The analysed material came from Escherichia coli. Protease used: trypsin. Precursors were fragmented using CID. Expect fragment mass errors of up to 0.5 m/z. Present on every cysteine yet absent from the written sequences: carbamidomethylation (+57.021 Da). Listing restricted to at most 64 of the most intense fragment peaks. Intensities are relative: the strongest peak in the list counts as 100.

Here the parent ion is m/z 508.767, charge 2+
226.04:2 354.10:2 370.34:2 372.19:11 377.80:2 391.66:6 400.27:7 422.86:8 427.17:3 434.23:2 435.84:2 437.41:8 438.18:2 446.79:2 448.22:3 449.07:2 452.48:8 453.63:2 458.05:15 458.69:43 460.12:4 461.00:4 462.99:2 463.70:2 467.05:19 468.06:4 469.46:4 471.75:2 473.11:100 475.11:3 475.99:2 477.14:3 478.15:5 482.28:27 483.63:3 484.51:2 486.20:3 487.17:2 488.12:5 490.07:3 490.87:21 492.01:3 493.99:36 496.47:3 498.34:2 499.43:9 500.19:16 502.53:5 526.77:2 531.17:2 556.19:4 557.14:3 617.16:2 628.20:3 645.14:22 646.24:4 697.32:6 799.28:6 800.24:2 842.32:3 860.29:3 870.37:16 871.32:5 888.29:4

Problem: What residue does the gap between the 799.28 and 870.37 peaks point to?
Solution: With a residue mass of 71.04, alanine (A) matches the gap of 71.09.

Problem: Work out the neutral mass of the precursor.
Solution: In daltons, 1015.519, from (m/z − 1.00728) × 2.

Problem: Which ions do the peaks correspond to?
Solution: y4 (372.19), y5 (486.20), b4 (531.17), b5-NH3 (628.20), b5 (645.14), b5 13C (646.24), y7 (697.32), b7 (799.28), b7 13C (800.24), y8 (860.29), b8 (870.37), b8 13C (871.32)

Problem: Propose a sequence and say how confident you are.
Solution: RYPNNPGAK (confidence 99%)

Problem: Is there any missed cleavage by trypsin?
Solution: 1 missed: after R1.

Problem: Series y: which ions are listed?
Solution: y4, y5, y7 and y8.